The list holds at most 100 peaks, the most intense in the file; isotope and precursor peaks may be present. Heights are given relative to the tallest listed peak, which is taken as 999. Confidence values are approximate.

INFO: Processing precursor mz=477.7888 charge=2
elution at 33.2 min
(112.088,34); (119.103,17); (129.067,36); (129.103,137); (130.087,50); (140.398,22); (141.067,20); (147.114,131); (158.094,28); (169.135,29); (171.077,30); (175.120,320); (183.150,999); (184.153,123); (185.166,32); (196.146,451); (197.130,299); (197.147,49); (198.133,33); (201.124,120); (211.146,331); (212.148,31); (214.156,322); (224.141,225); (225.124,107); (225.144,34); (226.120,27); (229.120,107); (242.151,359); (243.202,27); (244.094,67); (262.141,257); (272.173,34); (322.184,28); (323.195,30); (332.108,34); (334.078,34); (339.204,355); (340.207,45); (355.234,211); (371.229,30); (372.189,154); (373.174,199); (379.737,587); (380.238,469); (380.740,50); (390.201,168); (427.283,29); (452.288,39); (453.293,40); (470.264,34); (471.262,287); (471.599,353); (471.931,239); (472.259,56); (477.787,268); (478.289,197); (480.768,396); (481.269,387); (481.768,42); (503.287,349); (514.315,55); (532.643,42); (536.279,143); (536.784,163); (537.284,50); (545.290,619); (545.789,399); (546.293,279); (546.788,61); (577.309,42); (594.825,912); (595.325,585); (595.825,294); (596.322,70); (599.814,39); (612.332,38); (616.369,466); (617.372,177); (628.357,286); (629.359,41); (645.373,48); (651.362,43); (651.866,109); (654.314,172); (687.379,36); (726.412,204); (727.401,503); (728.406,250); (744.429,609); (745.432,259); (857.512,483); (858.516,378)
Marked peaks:
- y1 +K, 147.114
- y2 +D, 262.141
- y3 +Q, 390.201
- y4 +L, 503.287
- y5 +L, 616.369
- y6 +Q, 744.429
- y7 +L, 857.512
- b2 +PL, 211.146
- b3 +Q, 339.204
- b4 +L, 452.288
- y1-H2O, 129.103
- y1-NH3, 130.087
- y3-H2O, 372.189
- y3-NH3, 373.174
- y6-H2O, 726.412
- y6-NH3, 727.401
- a2, 183.150
- precursor++, 477.787
- internal LQL, 355.234
- internal LLQD, 470.264
- a2 13C, 184.153
- b2 13C, 212.148
- b3 13C, 340.207
- precursor++ 13C, 478.289
- y5 13C, 617.372
- y6-NH3 13C, 728.406
- y6 13C, 745.432
- y7 13C, 858.516
Suggested sequence: PLQLLQDK, 99%
PTMs: none | Chemical formula: C43H75N11O13 | Intensity explained: 41% | Protein: Endophilin-A3 (SH3GL3, Q99963) | Taxon: Homo sapiens | Measured neutral mass: 953.563 Da

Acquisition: Sampled organism(s): Homo sapiens. The fragments were produced by HCD.